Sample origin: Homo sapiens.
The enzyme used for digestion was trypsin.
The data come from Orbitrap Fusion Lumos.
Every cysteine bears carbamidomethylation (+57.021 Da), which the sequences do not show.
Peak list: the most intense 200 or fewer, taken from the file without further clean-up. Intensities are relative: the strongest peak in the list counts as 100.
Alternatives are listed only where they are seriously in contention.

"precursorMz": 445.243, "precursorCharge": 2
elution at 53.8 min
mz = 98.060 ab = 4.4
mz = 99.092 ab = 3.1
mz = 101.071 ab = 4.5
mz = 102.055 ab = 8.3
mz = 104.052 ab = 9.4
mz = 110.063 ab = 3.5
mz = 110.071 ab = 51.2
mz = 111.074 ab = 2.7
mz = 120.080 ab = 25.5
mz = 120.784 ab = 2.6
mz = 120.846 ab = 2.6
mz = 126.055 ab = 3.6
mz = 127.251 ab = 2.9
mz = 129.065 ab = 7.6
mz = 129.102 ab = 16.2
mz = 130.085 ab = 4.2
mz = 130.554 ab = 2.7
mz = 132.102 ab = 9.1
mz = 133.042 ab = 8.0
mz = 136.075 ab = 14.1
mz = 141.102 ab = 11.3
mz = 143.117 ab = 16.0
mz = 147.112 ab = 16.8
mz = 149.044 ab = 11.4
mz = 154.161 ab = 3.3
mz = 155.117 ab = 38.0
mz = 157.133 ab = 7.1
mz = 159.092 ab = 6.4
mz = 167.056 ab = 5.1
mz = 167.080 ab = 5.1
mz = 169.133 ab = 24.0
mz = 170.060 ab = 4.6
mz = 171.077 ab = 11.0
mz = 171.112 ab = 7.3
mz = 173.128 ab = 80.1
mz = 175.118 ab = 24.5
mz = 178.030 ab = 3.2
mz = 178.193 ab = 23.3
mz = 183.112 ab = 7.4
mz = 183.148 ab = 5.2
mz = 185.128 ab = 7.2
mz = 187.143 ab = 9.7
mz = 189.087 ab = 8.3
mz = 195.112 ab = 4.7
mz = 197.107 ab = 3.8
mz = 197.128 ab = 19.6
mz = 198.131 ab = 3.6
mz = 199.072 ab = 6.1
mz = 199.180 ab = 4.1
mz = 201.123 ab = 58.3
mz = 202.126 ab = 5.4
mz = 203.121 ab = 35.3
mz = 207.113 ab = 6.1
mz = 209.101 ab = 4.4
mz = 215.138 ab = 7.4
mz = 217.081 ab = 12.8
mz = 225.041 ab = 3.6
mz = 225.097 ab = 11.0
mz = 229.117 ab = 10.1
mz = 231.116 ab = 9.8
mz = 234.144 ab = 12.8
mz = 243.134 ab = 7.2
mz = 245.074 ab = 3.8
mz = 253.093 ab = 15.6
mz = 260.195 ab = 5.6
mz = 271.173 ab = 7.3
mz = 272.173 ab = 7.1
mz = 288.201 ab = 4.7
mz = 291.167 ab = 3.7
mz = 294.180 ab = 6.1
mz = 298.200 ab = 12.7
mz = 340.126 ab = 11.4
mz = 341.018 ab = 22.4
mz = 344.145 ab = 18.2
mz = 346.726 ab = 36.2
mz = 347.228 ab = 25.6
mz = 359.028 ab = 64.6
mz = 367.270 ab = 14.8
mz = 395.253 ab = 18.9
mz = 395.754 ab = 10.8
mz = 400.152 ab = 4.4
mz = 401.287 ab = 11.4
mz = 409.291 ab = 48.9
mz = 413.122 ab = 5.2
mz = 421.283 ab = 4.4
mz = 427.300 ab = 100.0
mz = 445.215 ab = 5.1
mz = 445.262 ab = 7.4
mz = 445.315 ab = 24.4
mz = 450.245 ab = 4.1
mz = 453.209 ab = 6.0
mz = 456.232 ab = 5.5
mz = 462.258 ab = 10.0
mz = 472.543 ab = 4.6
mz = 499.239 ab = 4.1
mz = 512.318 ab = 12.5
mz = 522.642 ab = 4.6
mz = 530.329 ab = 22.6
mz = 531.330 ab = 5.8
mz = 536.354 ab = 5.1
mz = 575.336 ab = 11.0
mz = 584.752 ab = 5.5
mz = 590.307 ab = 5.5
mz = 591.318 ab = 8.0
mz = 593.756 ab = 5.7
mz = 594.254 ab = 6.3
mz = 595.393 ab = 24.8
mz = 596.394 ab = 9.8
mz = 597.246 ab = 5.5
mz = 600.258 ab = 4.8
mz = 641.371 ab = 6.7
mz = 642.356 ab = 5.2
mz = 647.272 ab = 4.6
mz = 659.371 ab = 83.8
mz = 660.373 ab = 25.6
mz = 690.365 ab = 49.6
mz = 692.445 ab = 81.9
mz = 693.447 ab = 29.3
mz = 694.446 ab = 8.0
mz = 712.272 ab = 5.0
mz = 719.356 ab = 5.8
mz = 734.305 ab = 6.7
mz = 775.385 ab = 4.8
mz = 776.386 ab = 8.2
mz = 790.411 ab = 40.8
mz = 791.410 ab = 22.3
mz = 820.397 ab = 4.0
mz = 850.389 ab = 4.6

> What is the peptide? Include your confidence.
VMEELLR [99%]

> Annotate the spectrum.
659.371 y5+, 790.411 y6+, 203.121 a2+, 660.373 y5+ iso1, 175.118 y1+, 530.329 y4+, 791.410 y6+ iso1, 512.318 y4-H2O+, 401.287 y3+, 231.116 b2+, 104.052 Imm-M, 102.055 Imm-E, 271.173 y2-NH3+, 531.330 y4+ iso1, 288.201 y2+
Likely co-fragmented peptide: SLDLDISK, charge 2, m/z 445.74; its peaks: 147.112 y1+, 201.123 b2+, 234.144 y2+, 347.228 y3+, 462.258 y4+, 575.336 y5+, 690.365 y6+